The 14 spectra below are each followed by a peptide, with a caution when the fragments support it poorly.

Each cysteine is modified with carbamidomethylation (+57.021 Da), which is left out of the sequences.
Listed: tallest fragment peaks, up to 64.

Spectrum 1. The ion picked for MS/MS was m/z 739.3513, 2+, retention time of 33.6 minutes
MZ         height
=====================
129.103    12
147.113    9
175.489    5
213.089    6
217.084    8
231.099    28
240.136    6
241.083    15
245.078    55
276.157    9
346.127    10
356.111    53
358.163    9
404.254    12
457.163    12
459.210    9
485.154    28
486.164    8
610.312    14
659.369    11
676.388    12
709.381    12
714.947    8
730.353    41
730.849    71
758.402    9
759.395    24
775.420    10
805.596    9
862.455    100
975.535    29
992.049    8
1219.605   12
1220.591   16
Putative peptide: EEDEISEELKEK
P(correct): 99%
Explained intensity: 80%
Order taken from the database: D3-E4, E7-L9
Peak assignments:
mz,ion
147.113,y1
276.157,y2
404.254,y3
775.420,y6
862.455,y7
975.535,y8
1219.605,y10
610.312,y10 2+
129.103,y1-H2O
758.402,y6-NH3
241.083,b2-H2O
356.111,b3-H2O
485.154,b4-H2O
231.099,a2
346.127,a3
730.353,precursor-H2O 2+
730.849,precursor-NH3 2+
217.084,SE internal
245.078,ED internal
358.163,DEI internal
459.210,EISE internal

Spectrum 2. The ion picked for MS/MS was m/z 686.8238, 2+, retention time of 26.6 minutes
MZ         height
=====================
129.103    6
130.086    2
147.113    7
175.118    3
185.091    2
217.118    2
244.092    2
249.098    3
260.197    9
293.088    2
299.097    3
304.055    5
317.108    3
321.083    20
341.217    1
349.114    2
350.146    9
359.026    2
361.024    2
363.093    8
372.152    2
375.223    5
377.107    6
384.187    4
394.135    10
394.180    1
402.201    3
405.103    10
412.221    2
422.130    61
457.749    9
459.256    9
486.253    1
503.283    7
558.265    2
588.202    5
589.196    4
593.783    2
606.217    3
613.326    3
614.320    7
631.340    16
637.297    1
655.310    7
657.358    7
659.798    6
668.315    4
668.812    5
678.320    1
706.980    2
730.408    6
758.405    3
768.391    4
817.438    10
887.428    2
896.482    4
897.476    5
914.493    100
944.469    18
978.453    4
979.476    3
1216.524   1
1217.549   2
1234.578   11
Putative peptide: (+43.01)-WNDPSVQQDIK
P(correct): 90%
Explained intensity: 41%
Order taken from the database: W1-D3
Peak assignments:
mz,ion
147.113,y1
260.197,y2
375.223,y3
503.283,y4
631.340,y5
730.408,y6
817.438,y7
914.493,y8
457.749,y8 2+
129.103,y1-H2O
130.086,y1-NH3
486.253,y4-NH3
613.326,y5-H2O
896.482,y8-H2O
678.320,precursor-NH3 2+
185.091,PS internal
244.092,QD internal
372.152,QQD internal
412.221,PSVQ internal

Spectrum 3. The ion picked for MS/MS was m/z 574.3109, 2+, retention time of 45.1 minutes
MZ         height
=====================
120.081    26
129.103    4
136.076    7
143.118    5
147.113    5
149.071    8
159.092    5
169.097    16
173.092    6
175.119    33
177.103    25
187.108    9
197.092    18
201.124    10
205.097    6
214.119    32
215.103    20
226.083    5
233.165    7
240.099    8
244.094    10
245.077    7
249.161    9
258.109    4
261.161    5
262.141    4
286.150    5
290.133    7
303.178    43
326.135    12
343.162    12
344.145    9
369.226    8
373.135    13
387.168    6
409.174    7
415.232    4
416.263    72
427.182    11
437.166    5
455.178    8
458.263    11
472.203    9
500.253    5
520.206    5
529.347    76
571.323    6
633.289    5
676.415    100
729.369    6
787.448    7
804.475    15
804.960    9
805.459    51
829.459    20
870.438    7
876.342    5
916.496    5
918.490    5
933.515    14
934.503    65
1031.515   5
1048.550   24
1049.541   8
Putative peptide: VNEQ(+0.98)FLLQR
P(correct): 98%
Explained intensity: 66%
Order taken from the database: none
Peak assignments:
mz,ion
175.119,y1
303.178,y2
416.263,y3
529.347,y4
676.415,y5
805.459,y6
934.503,y7
1048.550,y8
214.119,b2
343.162,b3
472.203,b4
286.150,y2-NH3
916.496,y7-H2O
1031.515,y8-NH3
197.092,b2-NH3
326.135,b3-NH3
455.178,b4-NH3
226.083,NE-H2O internal
233.165,FL-CO internal
244.094,NE internal
261.161,FL internal
373.135,NEQ(+0.98) internal
520.206,NEQ(+0.98)F internal
120.081,imm(F)

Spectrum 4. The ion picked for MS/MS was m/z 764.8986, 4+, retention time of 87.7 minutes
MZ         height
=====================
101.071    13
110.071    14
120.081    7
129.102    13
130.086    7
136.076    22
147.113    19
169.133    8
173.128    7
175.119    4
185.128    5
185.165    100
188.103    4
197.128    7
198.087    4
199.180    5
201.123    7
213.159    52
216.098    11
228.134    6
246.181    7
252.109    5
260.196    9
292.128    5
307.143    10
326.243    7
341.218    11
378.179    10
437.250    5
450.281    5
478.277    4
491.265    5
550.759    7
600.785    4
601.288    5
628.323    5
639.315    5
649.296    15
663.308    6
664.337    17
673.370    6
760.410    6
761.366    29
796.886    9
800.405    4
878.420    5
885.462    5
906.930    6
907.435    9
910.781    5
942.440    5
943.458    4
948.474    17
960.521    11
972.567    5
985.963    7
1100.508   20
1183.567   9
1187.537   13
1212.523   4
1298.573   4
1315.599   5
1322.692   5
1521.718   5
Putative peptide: VIILNHPGQISAGYAPVLDCHTAHIACK with an M+1 precursor
P(correct): 90%
Explained intensity: 73%
Order taken from the database: V1-I2, L4-H6, P7-Q9, P16-V17, D19-H21, T22-A23
Peak assignments:
mz,ion
147.113,y1
307.143,y2
378.179,y3
491.265,y4
628.323,y5
800.405,y7
1212.523,y10
663.308,y11 2+
1521.718,y13
761.366,y13 2+
796.886,y14 2+
878.420,y15 2+
906.930,y16 2+
942.440,y17 2+
985.963,y18 2+
1183.567,y22 2+
910.781,y25 3+
948.474,y26 3+
213.159,b2
326.243,b3
972.567,b9
129.102,y1-H2O
130.086,y1-NH3
478.277,b9-NH3 2+
185.165,a2
169.133,PV-CO internal
173.128,IS-CO internal
185.128,IA internal
197.128,PV internal
198.087,SAG-H2O internal
201.123,IS internal
216.098,SAG internal
228.134,LN internal
252.109,NH internal
292.128,AGY internal
341.218,ILN internal
101.071,imm(Q)
110.071,imm(H)
136.076,imm(Y)
907.435,y16 2+ 13C

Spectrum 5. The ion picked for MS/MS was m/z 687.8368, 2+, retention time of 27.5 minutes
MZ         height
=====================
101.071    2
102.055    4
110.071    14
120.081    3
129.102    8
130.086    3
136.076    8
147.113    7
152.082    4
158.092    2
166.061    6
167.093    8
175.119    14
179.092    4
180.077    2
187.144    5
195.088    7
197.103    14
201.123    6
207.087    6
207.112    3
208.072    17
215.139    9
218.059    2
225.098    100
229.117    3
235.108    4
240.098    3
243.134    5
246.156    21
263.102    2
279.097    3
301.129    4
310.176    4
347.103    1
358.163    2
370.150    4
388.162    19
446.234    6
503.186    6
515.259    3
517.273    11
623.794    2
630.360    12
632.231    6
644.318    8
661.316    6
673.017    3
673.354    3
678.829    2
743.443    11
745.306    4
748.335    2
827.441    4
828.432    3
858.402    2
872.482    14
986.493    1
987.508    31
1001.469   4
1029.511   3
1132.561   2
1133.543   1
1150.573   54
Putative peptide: SHYDELLAAEAR
P(correct): 99%
Explained intensity: 74%
Order taken from the database: A9-E10
Peak assignments:
mz,ion
175.119,y1
246.156,y2
446.234,y4
517.273,y5
630.360,y6
743.443,y7
872.482,y8
987.508,y9
1150.573,y10
644.318,y11 2+
225.098,b2
388.162,b3
503.186,b4
632.231,b5
745.306,b6
858.402,b7
158.092,y1-NH3
1132.561,y10-H2O
1133.543,y10-NH3
207.087,b2-H2O
370.150,b3-H2O
197.103,a2
678.829,precursor-H2O 2+
215.139,EL-CO internal
243.134,EL internal
279.097,YD internal
301.129,HY internal
358.163,DEL internal
102.055,imm(E)
110.071,imm(H)
136.076,imm(Y)

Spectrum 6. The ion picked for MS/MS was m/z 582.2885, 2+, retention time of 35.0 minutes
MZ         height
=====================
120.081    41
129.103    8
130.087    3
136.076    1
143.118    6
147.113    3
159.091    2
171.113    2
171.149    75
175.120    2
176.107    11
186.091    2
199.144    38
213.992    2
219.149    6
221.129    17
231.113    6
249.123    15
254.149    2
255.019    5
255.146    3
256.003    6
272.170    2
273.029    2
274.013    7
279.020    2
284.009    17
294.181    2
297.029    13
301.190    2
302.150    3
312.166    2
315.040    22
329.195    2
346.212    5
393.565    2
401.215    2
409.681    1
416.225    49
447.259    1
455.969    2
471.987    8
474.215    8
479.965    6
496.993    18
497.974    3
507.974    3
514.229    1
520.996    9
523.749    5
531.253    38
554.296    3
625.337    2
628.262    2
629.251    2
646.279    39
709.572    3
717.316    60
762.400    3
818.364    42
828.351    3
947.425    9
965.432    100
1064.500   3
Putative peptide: VVFTAN(+0.98)DSGPR
P(correct): 99%
Explained intensity: 75%
Order taken from the database: none
Peak assignments:
mz,ion
175.120,y1
272.170,y2
329.195,y3
416.225,y4
531.253,y5
646.279,y6
717.316,y7
818.364,y8
409.681,y8 2+
965.432,y9
1064.500,y10
199.144,b2
346.212,b3
447.259,b4
255.146,y2-NH3
312.166,y3-NH3
514.229,y5-NH3
628.262,y6-H2O
629.251,y6-NH3
947.425,y9-H2O
474.215,y9-H2O 2+
523.749,y10-H2O 2+
171.149,a2
221.129,FT-CO internal
231.113,FT-H2O internal
249.123,FT internal
120.081,imm(F)

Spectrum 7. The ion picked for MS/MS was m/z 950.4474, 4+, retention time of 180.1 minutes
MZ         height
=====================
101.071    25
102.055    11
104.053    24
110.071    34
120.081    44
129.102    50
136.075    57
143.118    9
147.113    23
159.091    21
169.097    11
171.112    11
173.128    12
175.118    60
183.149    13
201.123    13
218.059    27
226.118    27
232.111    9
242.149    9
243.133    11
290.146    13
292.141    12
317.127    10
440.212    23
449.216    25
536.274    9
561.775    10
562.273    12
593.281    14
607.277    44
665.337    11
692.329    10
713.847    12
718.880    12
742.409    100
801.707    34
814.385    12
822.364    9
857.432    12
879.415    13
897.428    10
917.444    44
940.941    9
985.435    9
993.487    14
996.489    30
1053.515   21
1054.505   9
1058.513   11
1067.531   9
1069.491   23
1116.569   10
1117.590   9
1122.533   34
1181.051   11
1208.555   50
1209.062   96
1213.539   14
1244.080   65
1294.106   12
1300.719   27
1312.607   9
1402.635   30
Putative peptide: PGHPYIMTVGCVAGDEESYEVFKDLFDPIIEDR
P(correct): 90%
Explained intensity: 64%
Order taken from the database: P1-H3, P4-I6, M7-T8, G14-D15, S18-D24, L25-F26, P28-E31
Peak assignments:
mz,ion
175.118,y1
290.146,y2
742.409,y6
857.432,y7
1117.590,y9
993.487,y16 2+
1122.533,y18 2+
1208.555,y20 2+
1244.080,y21 2+
292.141,b3
665.337,b6
897.428,b8
449.216,b8 2+
996.489,b9
1053.515,b10
1213.539,b11
607.277,b11 2+
1312.607,b12
692.329,b13 2+
879.415,b8-H2O
440.212,b8-H2O 2+
143.118,VA-CO internal
171.112,VA internal
173.128,TV-CO internal
201.123,TV internal
218.059,GC internal
243.133,IE internal
317.127,VGC internal
102.055,imm(E)
104.053,imm(M)
110.071,imm(H)
120.081,imm(F)
136.075,imm(Y)
1209.062,y20 2+ 13C

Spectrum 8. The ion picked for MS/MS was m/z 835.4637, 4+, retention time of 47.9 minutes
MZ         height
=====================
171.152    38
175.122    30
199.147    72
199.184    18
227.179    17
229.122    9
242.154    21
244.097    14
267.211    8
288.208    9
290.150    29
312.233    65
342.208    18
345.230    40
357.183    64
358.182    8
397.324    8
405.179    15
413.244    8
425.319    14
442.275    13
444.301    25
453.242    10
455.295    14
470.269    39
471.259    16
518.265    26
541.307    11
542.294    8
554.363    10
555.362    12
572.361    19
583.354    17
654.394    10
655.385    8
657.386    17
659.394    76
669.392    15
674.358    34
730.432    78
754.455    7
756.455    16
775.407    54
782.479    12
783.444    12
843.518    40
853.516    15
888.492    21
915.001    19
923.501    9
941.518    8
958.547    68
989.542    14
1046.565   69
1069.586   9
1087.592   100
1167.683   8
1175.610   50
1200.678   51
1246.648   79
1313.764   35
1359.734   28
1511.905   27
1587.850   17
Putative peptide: QSFLTEFINYIKQSKVVLLEDLASQVGLR
P(correct): 90%
Explained intensity: 44%
Order taken from the database: Q1-K15
Peak assignments:
mz,ion
175.122,y1
288.208,y2
345.230,y3
444.301,y4
572.361,y5
659.394,y6
730.432,y7
843.518,y8
958.547,y9
1087.592,y10
1200.678,y11
1313.764,y12
657.386,y12 2+
1511.905,y14
756.455,y14 2+
941.518,y9-NH3
471.259,y9-NH3 2+
1069.586,y10-H2O
312.233,VVL internal
425.319,VVLL internal
455.295,VLLE internal

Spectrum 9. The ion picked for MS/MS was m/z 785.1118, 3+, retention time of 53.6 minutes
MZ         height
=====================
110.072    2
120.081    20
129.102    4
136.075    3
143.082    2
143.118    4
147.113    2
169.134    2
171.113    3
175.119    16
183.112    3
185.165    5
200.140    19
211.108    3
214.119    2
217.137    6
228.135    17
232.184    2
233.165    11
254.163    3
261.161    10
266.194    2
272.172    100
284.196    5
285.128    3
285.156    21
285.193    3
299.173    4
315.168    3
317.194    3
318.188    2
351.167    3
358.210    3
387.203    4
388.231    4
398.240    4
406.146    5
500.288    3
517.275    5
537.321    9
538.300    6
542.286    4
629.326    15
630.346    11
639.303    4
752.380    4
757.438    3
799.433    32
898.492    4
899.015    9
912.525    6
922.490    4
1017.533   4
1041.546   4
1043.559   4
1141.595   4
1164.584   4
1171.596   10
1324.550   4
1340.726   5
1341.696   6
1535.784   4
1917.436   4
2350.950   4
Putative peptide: RRPFTKNLGLEELGIELDPR
P(correct): 90%
Explained intensity: 59%
Order taken from the database: R1-L8, G9-E11, G14-I15
Peak assignments:
mz,ion
175.119,y1
272.172,y2
387.203,y3
500.288,y4
629.326,y5
315.168,y5 2+
799.433,y7
912.525,y8
1041.546,y9
1340.726,y12
254.163,y2-H2O
143.118,LG-CO internal
171.113,LG internal
200.140,NL-CO internal
228.135,NL internal
284.196,LGL internal
285.156,NLG internal
398.240,NLGL internal
120.081,imm(F)

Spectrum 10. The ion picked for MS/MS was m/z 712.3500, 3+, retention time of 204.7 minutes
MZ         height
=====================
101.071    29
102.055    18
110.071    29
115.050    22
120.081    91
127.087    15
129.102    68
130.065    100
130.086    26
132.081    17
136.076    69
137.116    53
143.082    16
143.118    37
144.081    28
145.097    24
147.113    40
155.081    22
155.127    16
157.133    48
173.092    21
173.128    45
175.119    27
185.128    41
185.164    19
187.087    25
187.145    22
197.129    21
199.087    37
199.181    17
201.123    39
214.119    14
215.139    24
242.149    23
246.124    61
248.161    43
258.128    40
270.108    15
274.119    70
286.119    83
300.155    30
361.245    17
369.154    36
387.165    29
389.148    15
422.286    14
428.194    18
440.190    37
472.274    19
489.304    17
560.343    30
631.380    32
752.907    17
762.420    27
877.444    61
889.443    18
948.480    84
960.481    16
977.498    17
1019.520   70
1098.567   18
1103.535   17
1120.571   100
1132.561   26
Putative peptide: LN(+0.98)EDLRSWTAADMAAQITK
P(correct): 95%
Explained intensity: 35%
Order taken from the database: L1-E3, D4-W8
Peak assignments:
mz,ion
147.113,y1
248.161,y2
361.245,y3
489.304,y4
560.343,y5
631.380,y6
762.420,y7
877.444,y8
948.480,y9
1019.520,y10
1120.571,y11
889.443,y16 2+
129.102,y1-H2O
130.086,y1-NH3
472.274,y4-NH3
1103.535,y11-NH3
201.123,a2
389.148,AADM internal
101.071,imm(Q)
102.055,imm(E)

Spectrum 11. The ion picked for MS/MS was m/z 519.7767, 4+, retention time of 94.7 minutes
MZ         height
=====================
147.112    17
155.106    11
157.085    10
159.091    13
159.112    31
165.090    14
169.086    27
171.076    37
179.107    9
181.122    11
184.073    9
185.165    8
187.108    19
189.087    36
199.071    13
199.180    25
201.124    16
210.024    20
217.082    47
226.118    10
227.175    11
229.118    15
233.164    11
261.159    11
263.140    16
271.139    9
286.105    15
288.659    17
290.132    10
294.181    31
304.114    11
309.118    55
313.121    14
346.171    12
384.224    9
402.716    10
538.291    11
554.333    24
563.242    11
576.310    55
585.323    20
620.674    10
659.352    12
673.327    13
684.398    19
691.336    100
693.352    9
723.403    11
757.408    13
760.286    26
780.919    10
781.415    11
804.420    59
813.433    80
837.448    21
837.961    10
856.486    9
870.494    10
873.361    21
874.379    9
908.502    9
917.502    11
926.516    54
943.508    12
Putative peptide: TDSVLDKIESALLDGSERK
P(correct): 99%
Explained intensity: 37%
Order taken from the database: T1-D2, V4-L5, I8-E9, S10-A11, G15-R18
Peak assignments:
mz,ion
147.112,y1
576.310,y5
288.659,y5 2+
691.336,y6
346.171,y6 2+
804.420,y7
402.716,y7 2+
917.502,y8
538.291,y10 2+
659.352,y12 2+
723.403,y13 2+
780.919,y14 2+
620.674,y17 3+
217.082,b2
304.114,b3
673.327,y6-H2O
199.071,b2-H2O
286.105,b3-H2O
189.087,a2
781.415,y14 2+ 13C

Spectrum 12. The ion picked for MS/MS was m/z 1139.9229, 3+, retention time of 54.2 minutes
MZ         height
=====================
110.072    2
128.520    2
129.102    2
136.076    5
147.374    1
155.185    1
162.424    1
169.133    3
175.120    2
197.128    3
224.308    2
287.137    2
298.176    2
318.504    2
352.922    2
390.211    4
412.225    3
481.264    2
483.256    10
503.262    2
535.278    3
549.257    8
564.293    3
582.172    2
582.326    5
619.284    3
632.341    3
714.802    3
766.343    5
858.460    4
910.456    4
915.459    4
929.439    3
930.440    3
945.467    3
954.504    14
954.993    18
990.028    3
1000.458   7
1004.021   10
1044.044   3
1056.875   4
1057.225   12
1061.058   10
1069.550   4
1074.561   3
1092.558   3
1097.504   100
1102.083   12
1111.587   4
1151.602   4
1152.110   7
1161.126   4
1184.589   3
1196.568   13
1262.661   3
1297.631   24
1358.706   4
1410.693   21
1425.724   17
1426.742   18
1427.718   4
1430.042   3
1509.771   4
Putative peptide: TKLKETAEAFLGHPVTNAVITVPAYFNDSQR
P(correct): 90%
Explained intensity: 55%
Order taken from the database: T1-H13, P14-A18, A24-Y25, N27-D28, S29-Q30
Peak assignments:
mz,ion
175.120,y1
390.211,y3
619.284,y5
766.343,y6
1000.458,y8
1097.504,y9
549.257,y9 2+
1196.568,y10
1297.631,y11
1410.693,y12
1509.771,y13
1426.742,b13
1161.126,b22 2+
169.133,PV-CO internal
197.128,PV internal
287.137,TNA internal
298.176,PVT internal
483.256,PVTNA internal
582.326,PVTNAV internal
110.072,imm(H)
136.076,imm(Y)

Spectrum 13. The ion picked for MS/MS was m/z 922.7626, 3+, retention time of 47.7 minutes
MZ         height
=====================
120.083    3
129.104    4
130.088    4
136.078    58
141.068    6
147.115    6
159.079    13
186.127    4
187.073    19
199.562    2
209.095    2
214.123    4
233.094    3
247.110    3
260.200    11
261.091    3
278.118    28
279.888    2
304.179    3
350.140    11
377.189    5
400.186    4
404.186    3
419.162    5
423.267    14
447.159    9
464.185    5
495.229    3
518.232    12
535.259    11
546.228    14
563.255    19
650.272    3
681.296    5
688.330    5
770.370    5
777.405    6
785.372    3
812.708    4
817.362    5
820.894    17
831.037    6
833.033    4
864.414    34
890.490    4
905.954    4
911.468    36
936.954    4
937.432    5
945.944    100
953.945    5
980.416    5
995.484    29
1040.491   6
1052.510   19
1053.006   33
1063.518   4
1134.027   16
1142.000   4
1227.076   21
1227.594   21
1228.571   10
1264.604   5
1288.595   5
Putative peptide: RRGEYN(+0.98)VYSTFQSHEPEFDYLK
P(correct): 50%
Runners-up: R(+0.98)RGEYNVYSTFQSHEPEFDYLK 30%
The fragments leave the site open.
Peak assignments for the first candidate:
mz,ion
147.115,y1
260.200,y2
423.267,y3
911.468,y7
1264.604,y10
770.370,y12 2+
820.894,y13 2+
864.414,y14 2+
945.944,y15 2+
995.484,y16 2+
1227.594,b10
129.104,y1-H2O
130.088,y1-NH3
937.432,y15-NH3 2+
159.079,GE-CO internal
187.073,GE internal
350.140,GEY internal
377.189,TFQ internal
120.083,imm(F)
136.078,imm(Y)

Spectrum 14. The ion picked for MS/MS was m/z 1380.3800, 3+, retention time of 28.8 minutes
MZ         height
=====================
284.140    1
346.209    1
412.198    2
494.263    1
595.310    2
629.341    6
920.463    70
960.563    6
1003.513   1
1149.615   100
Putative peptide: ENFKALVLIAFAQYLQQCPFEDHVKLVNEVTEFAK
P(correct): 60%
Peak assignments:
mz,ion
494.263,y4
595.310,y5
1149.615,y10

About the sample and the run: The sample was taken from Homo sapiens. Ions fragmented via HCD.